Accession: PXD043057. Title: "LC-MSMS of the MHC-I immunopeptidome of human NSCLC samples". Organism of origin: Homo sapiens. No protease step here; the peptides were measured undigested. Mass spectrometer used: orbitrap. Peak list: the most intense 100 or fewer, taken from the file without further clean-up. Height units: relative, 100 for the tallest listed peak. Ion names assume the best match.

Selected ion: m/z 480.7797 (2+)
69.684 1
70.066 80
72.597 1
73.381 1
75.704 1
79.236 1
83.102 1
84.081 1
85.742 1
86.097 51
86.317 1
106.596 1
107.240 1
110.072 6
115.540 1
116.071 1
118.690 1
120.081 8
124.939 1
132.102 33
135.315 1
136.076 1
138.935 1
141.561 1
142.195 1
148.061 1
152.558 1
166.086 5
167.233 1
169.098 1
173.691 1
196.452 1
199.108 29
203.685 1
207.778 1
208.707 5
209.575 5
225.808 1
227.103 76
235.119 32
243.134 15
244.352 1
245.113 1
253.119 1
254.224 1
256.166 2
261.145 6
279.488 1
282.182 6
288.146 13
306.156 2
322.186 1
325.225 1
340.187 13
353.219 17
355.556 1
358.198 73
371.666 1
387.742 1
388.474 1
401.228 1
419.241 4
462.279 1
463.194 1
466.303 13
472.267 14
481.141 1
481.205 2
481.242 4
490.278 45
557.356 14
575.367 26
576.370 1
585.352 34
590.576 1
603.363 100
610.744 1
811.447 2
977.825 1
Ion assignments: 70.066 [Imm-P]; 86.097 [Imm-L/I]; 110.072 [Imm-H]; 132.102 [y1]; 169.098 [PA internal]; 199.108 [PE-28 internal]; 227.103 [PE internal]; 235.119 [b2]; 243.134 [y2-18]; 256.166 [ALA internal]; 261.145 [y2]; 282.182 [PAL internal]; 288.146 [b3-18]; 306.156 [b3]; 340.187 [y3-18]; 353.219 [PALA internal]; 358.198 [y3]; 401.228 [b4-18]; 419.241 [b4]; 466.303 [PALAI internal]; 472.267 [p-17^2]; 490.278 [b5]; 575.367 [a6]; 576.370 [a6+i]; 585.352 [b6-18]; 603.363 [b6]; 811.447 [b8-18]
Interpretation: HPALAIPEL [high]
Mods: none
Chemical formula: C45H73N11O12
Calculated mass: 959.5440 Da
Explained intensity: 90%
Bonds covered: 7 of 8
Observed mass: 959.545 Da